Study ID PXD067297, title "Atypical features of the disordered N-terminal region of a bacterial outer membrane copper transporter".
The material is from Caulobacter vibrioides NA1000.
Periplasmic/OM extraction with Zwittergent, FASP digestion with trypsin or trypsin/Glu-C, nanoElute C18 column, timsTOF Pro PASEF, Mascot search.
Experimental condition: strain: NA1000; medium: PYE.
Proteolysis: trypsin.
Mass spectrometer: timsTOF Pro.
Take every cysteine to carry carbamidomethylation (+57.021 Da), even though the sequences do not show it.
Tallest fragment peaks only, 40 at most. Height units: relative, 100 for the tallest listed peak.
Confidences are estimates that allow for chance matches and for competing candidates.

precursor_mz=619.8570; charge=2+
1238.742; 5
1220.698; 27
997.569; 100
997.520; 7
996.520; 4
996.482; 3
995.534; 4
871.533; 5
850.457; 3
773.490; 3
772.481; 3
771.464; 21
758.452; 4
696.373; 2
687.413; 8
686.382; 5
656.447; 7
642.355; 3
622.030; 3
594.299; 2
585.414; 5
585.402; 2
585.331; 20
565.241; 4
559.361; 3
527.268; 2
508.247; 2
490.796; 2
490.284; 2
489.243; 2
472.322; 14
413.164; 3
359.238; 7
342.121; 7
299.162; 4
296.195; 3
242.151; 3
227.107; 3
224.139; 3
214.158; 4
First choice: QLPEDAILIAR
Confidence: 99%
Modifications: none | Monoisotopic mass: 1237.7030 Da | Precursor error: -2.9 ppm | Intensity explained: 52% | Bond coverage: 6 of 10 | Protein's organism: Caulobacter vibrioides | Observed mass: 1237.699 Da
Marked peaks: 359.24 y3, 472.32 y4, 585.40 y5, 656.45 y6, 771.46 y7, 997.57 y9, 242.15 b2, 490.28 y9-H2O++, 224.14 b2-H2O, 214.16 a2, 413.16 PEDA internal